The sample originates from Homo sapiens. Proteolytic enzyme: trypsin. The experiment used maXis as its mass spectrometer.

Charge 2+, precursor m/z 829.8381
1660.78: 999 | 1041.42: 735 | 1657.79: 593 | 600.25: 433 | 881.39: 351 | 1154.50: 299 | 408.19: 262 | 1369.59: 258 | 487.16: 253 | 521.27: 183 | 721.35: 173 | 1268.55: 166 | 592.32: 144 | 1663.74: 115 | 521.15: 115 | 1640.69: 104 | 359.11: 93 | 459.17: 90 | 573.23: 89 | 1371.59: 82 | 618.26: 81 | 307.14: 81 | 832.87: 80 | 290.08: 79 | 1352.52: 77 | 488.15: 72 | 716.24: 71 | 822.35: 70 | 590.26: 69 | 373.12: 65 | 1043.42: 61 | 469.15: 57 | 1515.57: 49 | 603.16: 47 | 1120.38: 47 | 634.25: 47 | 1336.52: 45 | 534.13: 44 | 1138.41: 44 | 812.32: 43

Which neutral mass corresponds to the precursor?
In daltons, 1657.662, from (m/z − 1.00728) × 2.

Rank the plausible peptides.
EC[Carbamidomethyl]TNLC[Carbamidomethyl]C[Carbamidomethyl]EALTC[Carbamidomethyl]K, high

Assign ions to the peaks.
307.14 (y2); 408.19 (y3); 521.27 (y4); 592.32 (y5); 721.35 (y6); 881.39 (y7); 1041.42 (y8); 1154.50 (y9); 1268.55 (y10); 1369.59 (y11); 290.08 (b2); 618.26 (b5); 1138.41 (b9); 1352.52 (b11); 373.12 (b3-H2O); 487.16 (b4-H2O); 600.25 (b5-H2O); 1120.38 (b9-H2O); 590.26 (a5); 521.15 (int(C[Carbamidomethyl]C[Carbamidomethyl]EA))

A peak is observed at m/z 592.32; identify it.
m/z 592.32 is identified as y5, representing the last 5 residues (ALTCK), charge 1+.

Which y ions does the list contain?
y2, y3, y4, y5, y6, y7, y8, y9, y10 and y11.

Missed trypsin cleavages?
Zero.

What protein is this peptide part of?
ADAM DEC1 (ADAMDEC1, O15204), residues 441 to 453.